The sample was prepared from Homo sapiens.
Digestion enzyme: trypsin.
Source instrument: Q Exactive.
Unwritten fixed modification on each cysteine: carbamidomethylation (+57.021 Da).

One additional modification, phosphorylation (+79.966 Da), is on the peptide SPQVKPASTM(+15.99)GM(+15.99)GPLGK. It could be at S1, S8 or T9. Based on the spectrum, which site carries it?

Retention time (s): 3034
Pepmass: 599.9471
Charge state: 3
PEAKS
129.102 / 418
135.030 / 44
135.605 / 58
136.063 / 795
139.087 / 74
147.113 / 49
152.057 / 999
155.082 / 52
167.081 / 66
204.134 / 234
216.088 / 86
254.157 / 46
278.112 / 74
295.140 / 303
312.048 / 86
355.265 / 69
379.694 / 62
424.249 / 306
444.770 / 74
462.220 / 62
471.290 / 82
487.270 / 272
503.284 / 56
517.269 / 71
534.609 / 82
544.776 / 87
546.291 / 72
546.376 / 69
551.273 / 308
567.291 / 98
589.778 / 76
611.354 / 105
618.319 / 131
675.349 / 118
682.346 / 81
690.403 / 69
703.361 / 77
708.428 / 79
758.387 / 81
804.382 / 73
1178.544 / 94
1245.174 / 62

With the modification at S1, the peptide reads S(+79.97)PQVKPASTM(+15.99)GM(+15.99)GPLGK. The assignment to S1 agrees with y_12^2 at 589.778, y_14^2 at 703.361 and y_12 at 1178.544, while the assignment to S8 does not. Checked against y_12^2 at 589.778, y_14^2 at 703.361 and y_12 at 1178.544: S1 fits, no fit for T9.

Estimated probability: 99%
Annotation: 129.102 y_1-18, 147.113 y_1, 167.081 b_2-98, 204.134 y_2, 295.140 b_3-98, 462.220 y_9^2, 471.290 y_5, 567.291 precursor-98^3, 589.778 y_12^2, 611.354 y_7-64, 618.319 y_6, 675.349 y_7, 690.403 b_7-98, 703.361 y_14^2, 758.387 y_15-18^2, 1178.544 y_12